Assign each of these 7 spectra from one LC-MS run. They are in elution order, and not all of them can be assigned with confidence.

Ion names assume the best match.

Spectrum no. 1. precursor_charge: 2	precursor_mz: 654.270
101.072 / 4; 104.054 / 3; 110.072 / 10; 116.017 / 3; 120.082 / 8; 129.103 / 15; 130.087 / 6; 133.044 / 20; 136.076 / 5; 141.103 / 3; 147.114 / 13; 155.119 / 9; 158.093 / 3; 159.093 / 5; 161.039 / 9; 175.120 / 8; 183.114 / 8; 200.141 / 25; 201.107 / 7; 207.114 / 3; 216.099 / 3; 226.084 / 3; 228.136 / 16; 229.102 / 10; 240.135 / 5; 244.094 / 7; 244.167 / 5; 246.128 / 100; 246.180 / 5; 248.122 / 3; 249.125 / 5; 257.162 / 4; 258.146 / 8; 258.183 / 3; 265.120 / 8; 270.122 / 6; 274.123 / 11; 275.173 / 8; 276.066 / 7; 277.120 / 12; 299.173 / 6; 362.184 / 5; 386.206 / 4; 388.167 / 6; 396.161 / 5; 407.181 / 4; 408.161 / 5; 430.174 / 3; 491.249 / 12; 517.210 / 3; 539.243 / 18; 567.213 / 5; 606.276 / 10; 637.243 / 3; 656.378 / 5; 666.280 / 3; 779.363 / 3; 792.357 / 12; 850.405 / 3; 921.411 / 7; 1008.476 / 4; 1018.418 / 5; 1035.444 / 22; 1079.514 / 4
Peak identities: no ion series assigned
Candidate: no reliable match
Measured neutral mass: 1306.525 Da
Seems to contain ions of: NLASAALVC(+57.02)HHN [z=2] - b2 228.136, y2 270.122, b3 299.173, b4 386.206, y3 407.181, y4 567.213, y5 666.280, y6 779.363, y7 850.405

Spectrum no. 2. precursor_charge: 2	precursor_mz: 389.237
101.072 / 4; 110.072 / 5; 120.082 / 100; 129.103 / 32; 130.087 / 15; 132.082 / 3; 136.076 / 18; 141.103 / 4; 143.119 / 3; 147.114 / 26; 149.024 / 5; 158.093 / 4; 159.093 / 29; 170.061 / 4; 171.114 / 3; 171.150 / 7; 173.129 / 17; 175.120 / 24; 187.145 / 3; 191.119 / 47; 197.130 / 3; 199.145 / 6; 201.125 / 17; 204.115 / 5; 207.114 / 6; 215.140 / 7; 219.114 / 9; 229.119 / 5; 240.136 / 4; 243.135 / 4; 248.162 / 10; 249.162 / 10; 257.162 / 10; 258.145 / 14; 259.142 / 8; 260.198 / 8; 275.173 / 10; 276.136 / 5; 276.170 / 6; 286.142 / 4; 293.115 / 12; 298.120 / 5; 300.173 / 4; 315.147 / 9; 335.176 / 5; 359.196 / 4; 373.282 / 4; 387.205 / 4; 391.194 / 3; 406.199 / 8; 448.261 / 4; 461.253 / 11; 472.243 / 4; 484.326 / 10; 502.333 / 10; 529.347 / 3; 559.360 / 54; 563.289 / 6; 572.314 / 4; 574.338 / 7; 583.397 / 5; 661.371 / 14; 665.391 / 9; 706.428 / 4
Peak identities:
175.120 → y1
276.170 → y2
502.333 → y4
559.360 → y5
706.428 → y6
219.114 → b2
276.136 → b3
158.093 → y1-NH3
259.142 → y2-NH3
484.326 → y4-H2O
191.119 → a2
120.082 → Imm-F
Candidate: AFGLITR, probability 0.70
Measured neutral mass: 776.459 Da

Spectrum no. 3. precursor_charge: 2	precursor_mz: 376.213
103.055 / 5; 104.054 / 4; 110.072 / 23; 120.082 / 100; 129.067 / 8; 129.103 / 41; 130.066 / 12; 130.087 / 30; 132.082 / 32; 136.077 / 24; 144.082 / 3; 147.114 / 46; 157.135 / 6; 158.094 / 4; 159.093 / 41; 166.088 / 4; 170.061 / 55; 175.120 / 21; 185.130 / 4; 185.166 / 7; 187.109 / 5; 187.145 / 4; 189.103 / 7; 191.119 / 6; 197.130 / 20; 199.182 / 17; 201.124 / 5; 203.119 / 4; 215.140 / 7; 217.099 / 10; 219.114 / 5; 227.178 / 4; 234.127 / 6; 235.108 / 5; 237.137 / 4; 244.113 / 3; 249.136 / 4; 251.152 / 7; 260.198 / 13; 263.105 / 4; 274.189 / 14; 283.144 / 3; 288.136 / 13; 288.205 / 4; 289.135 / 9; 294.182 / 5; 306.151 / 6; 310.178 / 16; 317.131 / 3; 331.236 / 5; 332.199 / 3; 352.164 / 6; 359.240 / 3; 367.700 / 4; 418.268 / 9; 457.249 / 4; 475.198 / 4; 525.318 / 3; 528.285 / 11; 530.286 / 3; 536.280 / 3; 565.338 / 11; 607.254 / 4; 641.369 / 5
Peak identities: no ion series assigned
Candidate: unassigned
Measured neutral mass: 750.411 Da

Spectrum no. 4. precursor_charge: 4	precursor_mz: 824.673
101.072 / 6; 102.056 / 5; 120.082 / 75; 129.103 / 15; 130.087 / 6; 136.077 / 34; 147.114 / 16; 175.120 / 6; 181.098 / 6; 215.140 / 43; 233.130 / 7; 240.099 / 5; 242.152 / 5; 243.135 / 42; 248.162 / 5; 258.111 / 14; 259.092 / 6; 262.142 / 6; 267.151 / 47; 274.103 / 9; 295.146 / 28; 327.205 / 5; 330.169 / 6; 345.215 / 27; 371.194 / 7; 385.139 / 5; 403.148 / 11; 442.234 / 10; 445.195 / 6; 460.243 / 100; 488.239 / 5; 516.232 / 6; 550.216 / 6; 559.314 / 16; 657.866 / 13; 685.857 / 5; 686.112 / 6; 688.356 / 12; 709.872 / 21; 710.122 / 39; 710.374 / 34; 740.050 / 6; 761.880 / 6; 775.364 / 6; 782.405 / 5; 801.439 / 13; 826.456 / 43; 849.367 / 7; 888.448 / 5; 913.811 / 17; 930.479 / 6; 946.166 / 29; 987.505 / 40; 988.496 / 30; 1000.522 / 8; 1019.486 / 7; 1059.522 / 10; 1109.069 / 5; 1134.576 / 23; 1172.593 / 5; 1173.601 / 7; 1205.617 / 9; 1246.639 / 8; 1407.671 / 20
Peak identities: no ion series assigned
Candidate: none found
Measured neutral mass: 3294.663 Da
Seems to contain ions of: IESDAFGEIEVPTDK [z=2] - y1 147.114, b2 243.135, y2 262.142, b4 445.195, y4 460.243, b5 516.232, y6 688.356, y7 801.439, b8 849.367, y8 930.479, y9 987.505, y13 1407.671

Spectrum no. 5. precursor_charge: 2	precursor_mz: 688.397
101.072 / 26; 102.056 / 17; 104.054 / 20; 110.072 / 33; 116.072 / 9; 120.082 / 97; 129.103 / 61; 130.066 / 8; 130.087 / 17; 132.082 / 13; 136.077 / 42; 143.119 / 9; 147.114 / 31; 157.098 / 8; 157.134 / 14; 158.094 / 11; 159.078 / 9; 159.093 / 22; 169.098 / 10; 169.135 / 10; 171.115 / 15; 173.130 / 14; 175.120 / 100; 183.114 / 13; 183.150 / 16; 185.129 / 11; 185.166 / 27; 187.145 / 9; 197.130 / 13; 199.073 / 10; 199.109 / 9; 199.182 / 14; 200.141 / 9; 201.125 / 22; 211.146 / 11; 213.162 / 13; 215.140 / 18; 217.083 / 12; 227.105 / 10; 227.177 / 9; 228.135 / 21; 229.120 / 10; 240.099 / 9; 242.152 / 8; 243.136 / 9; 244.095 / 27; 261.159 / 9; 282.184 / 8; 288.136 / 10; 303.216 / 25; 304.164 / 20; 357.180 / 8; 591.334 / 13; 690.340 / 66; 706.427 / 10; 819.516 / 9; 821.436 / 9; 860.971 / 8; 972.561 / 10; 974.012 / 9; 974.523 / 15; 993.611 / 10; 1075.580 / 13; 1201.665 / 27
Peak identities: no ion series assigned
Candidate: no confident match
Measured neutral mass: 1374.779 Da

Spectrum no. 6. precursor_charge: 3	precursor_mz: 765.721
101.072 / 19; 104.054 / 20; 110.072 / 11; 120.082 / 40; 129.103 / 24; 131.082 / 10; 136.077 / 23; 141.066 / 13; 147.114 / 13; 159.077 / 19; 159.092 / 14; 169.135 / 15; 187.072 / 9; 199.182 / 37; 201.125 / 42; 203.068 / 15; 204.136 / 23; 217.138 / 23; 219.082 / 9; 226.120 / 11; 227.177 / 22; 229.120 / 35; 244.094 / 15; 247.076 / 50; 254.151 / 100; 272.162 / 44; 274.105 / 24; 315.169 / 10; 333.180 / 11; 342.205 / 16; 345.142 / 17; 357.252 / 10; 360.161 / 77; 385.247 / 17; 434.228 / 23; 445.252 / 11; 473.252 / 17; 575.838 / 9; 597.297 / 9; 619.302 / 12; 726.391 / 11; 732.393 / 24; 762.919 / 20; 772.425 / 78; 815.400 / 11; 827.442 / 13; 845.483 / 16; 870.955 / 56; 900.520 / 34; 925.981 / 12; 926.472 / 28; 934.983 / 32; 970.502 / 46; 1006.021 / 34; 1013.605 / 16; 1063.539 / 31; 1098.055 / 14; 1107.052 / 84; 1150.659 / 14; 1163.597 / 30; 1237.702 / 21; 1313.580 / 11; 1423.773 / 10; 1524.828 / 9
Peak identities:
619.302 → y5
732.393 → y6
845.483 → y7
101.072 → Imm-Q
104.054 → Imm-M
120.082 → Imm-F
Candidate: (+42.01)-MDQTKPGFLDQFLLEDISR, probability 0.60
Measured neutral mass: 2294.141 Da

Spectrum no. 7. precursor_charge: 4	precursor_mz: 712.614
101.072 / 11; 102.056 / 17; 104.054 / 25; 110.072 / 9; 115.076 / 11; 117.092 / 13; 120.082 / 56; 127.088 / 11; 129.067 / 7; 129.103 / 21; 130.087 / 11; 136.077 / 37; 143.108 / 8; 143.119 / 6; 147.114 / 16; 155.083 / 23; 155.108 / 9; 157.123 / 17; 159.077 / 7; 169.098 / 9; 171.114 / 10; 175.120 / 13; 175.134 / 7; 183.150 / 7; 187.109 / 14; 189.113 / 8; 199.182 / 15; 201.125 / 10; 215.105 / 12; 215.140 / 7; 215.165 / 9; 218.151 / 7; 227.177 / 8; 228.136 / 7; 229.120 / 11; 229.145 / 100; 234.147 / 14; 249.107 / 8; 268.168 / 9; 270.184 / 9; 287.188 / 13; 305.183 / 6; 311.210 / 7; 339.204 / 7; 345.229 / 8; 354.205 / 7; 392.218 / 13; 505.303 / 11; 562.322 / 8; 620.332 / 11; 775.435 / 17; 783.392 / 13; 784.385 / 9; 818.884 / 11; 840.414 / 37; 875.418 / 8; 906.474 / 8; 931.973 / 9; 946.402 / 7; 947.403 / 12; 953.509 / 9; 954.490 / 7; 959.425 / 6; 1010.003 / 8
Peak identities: no ion series assigned
Candidate: unidentified
Measured neutral mass: 2846.427 Da

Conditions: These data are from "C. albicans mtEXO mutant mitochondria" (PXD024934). This one is from Candida albicans. The sample: material: isolated mitochondria; extract: FASP trypsin digest. Enzyme: trypsin. Instrument: LTQ Orbitrap Elite (fragmentation by HCD).